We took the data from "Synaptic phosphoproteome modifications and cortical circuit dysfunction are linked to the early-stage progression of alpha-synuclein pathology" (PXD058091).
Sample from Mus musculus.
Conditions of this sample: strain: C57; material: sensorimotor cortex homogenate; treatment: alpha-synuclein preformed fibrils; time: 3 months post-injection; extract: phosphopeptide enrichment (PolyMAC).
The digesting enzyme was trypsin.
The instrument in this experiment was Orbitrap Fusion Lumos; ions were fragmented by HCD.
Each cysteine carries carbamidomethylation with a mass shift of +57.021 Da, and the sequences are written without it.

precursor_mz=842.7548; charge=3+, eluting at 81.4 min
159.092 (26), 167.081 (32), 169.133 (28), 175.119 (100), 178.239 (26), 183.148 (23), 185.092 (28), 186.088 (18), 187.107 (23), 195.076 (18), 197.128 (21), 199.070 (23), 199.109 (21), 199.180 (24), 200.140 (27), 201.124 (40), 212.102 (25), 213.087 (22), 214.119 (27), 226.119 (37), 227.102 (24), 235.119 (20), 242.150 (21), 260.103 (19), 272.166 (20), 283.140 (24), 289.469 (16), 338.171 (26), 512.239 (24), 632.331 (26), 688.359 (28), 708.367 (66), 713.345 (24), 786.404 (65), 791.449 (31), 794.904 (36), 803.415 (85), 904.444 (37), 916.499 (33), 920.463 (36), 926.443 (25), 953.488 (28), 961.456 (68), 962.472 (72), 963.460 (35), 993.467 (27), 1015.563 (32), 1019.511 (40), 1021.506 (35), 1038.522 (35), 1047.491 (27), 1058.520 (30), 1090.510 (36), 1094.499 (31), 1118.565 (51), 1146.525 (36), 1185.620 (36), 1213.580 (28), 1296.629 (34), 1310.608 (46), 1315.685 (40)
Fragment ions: 175.119 [y1], 803.415 [b15-NH3(2+)], 961.456 [y9], 708.367 [b6], 1118.565 [b10], 1019.511 [b9], 201.124 [b2], 904.444 [y8], 1146.525 [y11], 920.463 [b8], 794.904 [y15-H2O(2+)], 688.359 [y6]
Best match: SLQEHLPDVVVYNAGTDVLEGDR (fairly confident)
Modified residues: none | Bonds covered: 10 of 22 | Organism: Mus musculus | Precursor neutral mass: 2525.243 Da | Residues the ladder does not order: S1-L2, Q3-L6, P7-D8, V11-Y12, N13-A14, T16-D17, V18-D22